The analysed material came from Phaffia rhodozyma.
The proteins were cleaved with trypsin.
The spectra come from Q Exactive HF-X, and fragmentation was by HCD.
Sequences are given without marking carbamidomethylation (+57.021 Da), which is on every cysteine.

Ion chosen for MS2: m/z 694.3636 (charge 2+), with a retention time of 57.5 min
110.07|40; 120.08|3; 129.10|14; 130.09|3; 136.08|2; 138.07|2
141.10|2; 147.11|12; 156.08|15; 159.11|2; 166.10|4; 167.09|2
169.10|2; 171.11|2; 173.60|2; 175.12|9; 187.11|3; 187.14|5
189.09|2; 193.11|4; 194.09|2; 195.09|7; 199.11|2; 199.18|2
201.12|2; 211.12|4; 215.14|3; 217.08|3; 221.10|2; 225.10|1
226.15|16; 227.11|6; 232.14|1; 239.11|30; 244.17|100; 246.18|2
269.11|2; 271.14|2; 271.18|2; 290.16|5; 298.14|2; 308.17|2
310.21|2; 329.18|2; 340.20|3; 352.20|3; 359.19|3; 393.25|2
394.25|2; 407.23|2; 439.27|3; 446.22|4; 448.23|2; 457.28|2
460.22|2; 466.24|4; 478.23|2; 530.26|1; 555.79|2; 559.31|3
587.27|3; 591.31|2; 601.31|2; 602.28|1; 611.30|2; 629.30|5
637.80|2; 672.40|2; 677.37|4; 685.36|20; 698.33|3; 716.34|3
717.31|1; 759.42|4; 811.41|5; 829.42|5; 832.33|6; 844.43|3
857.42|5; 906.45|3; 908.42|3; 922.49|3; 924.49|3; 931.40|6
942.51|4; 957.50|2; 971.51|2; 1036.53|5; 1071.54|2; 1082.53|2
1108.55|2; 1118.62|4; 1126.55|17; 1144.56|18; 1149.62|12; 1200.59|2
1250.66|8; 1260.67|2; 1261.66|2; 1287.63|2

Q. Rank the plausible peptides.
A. {"HTLNYSLLSDPK": "very high"}

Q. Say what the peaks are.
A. [(244.17, "y2"), (110.07, "imm(H)"), (239.11, "b2"), (685.36, "precursor-H2O(2+)"), (1144.56, "b10"), (1126.55, "b10-H2O"), (226.15, "y2-H2O"), (129.10, "y1-H2O"), (147.11, "y1"), (1149.62, "y10"), (1250.66, "y11"), (811.41, "b7-H2O"), (829.42, "b7"), (187.14, "internal TL-CO"), (1036.53, "y9"), (629.30, "b5"), (942.51, "b8"), (446.22, "y4"), (759.42, "y7"), (211.12, "a2"), (466.24, "b4"), (130.09, "y1-NH3"), (559.31, "y5"), (215.14, "internal TL"), (352.20, "b3"), (924.49, "b8-H2O"), (698.33, "b6-H2O"), (359.19, "y3"), (716.34, "b6"), (922.49, "y8"), (221.10, "b2-H2O"), (136.08, "imm(Y)"), (448.23, "b4-H2O"), (478.23, "internal LNYS"), (611.30, "b5-H2O"), (201.12, "internal SL"), (329.18, "internal TLN")]

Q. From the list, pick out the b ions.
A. b2, b3, b4, b5, b6, b7, b8 and b10.

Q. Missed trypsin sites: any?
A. Count: 0.